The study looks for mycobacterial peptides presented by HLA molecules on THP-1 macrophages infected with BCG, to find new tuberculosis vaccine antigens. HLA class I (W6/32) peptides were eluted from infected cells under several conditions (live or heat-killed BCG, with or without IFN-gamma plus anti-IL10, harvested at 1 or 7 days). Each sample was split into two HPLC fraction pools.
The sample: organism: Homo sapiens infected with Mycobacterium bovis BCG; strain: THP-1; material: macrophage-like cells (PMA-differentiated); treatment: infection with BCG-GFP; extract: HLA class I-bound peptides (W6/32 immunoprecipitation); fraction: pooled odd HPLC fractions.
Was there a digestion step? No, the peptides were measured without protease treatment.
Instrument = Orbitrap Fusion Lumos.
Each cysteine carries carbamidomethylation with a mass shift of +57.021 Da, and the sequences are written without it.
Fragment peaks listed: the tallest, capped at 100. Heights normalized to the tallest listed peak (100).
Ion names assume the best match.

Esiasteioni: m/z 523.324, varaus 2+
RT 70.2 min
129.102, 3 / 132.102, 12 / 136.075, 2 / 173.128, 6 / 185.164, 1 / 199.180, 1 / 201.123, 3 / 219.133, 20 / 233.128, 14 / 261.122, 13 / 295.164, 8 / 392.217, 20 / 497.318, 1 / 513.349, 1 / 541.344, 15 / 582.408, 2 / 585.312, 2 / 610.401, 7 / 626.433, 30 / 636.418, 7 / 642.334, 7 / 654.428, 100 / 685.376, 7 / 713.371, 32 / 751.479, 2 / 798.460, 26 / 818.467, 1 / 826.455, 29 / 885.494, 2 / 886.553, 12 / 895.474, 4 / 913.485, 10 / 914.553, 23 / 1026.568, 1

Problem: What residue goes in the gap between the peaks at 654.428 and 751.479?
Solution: The step is 97.051; proline (P) has residue mass 97.053 and matches it.

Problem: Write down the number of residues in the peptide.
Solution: A total of 9 residues.

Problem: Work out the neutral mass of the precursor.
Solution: The neutral mass is 1044.633 Da, from (m/z − 1.00728) × 2.

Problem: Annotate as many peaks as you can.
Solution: 132.10 = y1 +I | 295.16 = y2 +Y | 392.22 = y3 +P | 541.34 = b5 | 654.43 = b6 +L | 751.48 = b7 +P | 636.42 = b6-H2O | 513.35 = a5 | 626.43 = a6 | 233.13 = int. PY-CO | 261.12 = int. PY | 136.08 = imm Y

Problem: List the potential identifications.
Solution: RIVATLPYI
Conf.: high
Other possibilities: -

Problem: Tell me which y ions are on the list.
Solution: y1, y2 and y3.

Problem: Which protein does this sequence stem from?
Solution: DNA-directed RNA polymerase II subunit RPB2 (POLR2B, P30876, Homo sapiens), residues 255 to 263.